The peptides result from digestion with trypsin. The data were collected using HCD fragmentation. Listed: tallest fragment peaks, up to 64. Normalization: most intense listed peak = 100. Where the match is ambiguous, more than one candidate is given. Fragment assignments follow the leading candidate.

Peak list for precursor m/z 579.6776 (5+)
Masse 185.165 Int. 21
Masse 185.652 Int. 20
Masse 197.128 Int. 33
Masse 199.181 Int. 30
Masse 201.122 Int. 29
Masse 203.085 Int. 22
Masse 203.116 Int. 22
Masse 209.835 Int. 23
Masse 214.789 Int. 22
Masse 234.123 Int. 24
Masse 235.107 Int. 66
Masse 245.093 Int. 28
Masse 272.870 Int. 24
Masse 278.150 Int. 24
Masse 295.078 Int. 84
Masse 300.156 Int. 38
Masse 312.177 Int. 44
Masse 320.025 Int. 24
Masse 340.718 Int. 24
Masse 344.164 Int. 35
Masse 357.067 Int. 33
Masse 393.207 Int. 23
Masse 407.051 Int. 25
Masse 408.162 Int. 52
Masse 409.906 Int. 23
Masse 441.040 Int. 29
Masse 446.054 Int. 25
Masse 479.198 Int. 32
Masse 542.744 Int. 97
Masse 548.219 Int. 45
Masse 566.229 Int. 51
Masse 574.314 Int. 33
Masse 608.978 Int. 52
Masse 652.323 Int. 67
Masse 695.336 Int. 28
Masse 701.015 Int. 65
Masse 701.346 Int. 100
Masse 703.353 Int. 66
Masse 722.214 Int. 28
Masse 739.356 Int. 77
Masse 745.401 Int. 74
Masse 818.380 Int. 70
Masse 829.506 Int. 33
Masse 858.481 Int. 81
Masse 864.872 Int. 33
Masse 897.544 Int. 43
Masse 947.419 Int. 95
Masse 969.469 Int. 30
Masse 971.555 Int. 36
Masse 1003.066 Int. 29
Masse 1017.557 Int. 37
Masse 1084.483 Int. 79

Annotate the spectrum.
201.122 [int SL], 295.078 [b2], 312.177 [y2], 344.164 [b3-CH4SO], 408.162 [b3], 479.198 [b4], 542.744 [y8²⁺], 548.219 [b5-H2O], 566.229 [b5], 574.314 [y4], 608.978 [y14³⁺], 701.015 [y16³⁺], 701.346 [y16³⁺ 13C], 703.353 [y5], 739.356 [y17³⁺], 818.380 [y6], 947.419 [y7], 1084.483 [y8]

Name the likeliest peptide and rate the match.
  M(ox)M(ox)LASLDFEFRPQIVHEDEYVHR - 0.99

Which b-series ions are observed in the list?
b2, b3, b4 and b5.